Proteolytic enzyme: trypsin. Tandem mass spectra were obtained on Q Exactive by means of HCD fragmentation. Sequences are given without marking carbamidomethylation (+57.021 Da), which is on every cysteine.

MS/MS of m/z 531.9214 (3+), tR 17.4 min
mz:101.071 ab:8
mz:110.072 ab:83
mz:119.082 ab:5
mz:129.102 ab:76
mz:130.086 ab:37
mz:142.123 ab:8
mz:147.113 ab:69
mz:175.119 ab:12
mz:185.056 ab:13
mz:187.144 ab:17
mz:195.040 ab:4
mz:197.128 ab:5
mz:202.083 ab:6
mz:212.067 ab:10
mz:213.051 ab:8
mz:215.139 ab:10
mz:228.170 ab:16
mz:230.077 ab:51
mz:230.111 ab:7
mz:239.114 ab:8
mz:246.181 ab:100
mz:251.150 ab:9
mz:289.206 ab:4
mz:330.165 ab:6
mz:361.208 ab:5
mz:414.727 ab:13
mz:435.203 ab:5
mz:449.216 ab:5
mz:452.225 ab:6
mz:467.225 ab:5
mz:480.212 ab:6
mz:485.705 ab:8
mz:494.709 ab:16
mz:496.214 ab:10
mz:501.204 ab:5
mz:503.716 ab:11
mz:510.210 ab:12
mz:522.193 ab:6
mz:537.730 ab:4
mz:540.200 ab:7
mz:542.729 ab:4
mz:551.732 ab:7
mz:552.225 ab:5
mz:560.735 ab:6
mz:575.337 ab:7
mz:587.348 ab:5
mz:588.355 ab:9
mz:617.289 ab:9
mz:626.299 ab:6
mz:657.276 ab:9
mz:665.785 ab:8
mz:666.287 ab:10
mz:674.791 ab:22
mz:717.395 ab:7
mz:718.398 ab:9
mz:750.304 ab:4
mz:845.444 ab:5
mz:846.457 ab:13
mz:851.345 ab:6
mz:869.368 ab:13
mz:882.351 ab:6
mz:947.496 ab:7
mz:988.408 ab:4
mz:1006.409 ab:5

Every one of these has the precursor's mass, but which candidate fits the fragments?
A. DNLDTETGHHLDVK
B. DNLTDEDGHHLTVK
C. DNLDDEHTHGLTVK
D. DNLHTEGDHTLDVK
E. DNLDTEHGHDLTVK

D, which is DNLHTEGDHTLDVK.

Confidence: very high
Fragment assignments:
- 147.113: y1
- 246.181: y2
- 361.208: y3
- 575.337: y5
- 626.299: y11^2
- 230.077: b2
- 480.212: b4
- 882.351: b8
- 510.210: b9^2
- 560.735: b10^2
- 674.791: b12^2
- 129.102: y1-18
- 130.086: y1-17
- 228.170: y2-18
- 212.067: b2-18
- 213.051: b2-17
- 750.304: b7-17
- 501.204: b9-18^2
- 551.732: b10-18^2
- 552.225: b10-17^2
- 665.785: b12-18^2
- 666.287: b12-17^2
- 202.083: a2
- 452.225: a4
- 187.144: int. TL-28
- 197.128: int. TL-18
- 215.139: int. TL
- 239.114: int. HT
- 251.150: int. LH
- 330.165: int. TLD
- 467.225: int. DHTL
- 110.072: Imm-H